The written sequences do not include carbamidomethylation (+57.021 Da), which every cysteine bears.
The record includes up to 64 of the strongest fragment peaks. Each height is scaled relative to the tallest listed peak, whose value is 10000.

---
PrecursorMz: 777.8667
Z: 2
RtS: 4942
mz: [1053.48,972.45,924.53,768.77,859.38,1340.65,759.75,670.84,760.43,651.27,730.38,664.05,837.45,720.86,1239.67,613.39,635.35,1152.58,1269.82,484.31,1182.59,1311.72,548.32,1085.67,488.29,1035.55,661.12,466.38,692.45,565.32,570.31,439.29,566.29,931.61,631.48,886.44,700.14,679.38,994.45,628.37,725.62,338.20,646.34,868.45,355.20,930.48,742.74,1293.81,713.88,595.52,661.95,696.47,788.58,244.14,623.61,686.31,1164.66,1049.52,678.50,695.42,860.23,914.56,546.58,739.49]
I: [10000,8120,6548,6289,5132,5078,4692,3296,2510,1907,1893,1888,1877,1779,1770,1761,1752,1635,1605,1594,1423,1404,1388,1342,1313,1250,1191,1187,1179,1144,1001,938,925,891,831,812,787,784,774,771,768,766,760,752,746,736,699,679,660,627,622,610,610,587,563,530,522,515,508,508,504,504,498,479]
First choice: TITSVESWYDEPK (confidence 99%)
Mods: none; Molecular formula: C70H103N15O25; Precursor mass error: -3.9 ppm; Share of listed intensity explained: 48%; Bonds covered: 10 of 12; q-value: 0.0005; Specificity: one end was not made by the enzyme
Fragment assignments: 244.14 = y2, 355.20 = y3-H2O, 484.31 = b5-H2O, 488.29 = y4, 613.39 = b6-H2O, 631.48 = b6, 651.27 = y5, 670.84 = y11++, 768.77 = precursor-H2O++, 837.45 = y6, 886.44 = b8-H2O, 924.53 = y7, 1035.55 = y8-H2O, 1049.52 = b9-H2O, 1053.48 = y8, 1152.58 = y9, 1164.66 = b10-H2O, 1182.59 = b10, 1239.67 = y10, 1311.72 = b11, 1340.65 = y11

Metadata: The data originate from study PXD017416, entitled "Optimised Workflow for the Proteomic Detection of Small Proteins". The sample was prepared from Bacillus subtilis subsp. subtilis str. 168. Cells sonicated; optional small-protein enrichment on 8.5 nm pore styrene-divinylbenzene resin; TCEP/iodoacetamide; digestion with trypsin, Lys-C or Arg-C (RapiGest in main experiment); C18 tips; nanoLC C18 20 cm; top20 CID on Orbitrap Elite or top10 HCD on Q Exactive. Recorded for this sample: strain: 168 trp+; material: cells; extract: trypsin digest; method: LTQ Orbitrap Elite, CID. Digestion: trypsin. Fragmentation = CID. Fragments were measured at unit resolution, so match them within 0.5 m/z.